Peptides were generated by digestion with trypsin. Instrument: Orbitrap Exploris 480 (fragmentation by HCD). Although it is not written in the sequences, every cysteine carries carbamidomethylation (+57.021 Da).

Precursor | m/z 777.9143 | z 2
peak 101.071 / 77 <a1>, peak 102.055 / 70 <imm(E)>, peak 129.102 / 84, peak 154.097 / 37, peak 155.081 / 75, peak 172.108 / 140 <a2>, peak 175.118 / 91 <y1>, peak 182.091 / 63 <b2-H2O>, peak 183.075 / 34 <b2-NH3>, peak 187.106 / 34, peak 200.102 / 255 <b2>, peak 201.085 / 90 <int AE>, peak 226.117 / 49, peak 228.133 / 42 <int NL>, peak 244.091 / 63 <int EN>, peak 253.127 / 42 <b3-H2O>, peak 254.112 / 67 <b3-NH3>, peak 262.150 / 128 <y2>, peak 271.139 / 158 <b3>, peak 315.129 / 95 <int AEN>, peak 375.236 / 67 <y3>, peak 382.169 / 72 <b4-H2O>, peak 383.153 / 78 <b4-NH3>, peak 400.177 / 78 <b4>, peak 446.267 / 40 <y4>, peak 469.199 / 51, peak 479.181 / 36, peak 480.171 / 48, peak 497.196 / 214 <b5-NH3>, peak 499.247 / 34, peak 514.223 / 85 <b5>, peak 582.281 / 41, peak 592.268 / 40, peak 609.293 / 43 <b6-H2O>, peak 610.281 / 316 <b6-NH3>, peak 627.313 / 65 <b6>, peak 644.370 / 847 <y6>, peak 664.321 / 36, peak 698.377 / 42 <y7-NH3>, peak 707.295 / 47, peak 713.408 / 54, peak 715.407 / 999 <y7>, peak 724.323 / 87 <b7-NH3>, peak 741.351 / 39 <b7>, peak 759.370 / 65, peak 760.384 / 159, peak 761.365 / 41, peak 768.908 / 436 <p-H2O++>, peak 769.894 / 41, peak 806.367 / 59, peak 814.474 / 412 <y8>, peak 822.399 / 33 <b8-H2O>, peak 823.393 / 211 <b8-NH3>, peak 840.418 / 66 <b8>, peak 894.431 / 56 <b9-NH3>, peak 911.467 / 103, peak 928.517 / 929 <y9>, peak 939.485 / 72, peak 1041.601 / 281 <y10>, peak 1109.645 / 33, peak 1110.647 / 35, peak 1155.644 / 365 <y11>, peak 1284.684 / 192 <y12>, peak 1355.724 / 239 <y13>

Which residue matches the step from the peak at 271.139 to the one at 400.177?
The step is 129.038; glutamate (E) has residue mass 129.043 and matches it.

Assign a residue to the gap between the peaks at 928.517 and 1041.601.
Gap: 113.084 | Match: leucine or isoleucine (L/I) | Residue mass: 113.084

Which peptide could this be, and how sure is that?
QAAENLNVAPTAISR
Estimated confidence: 0.99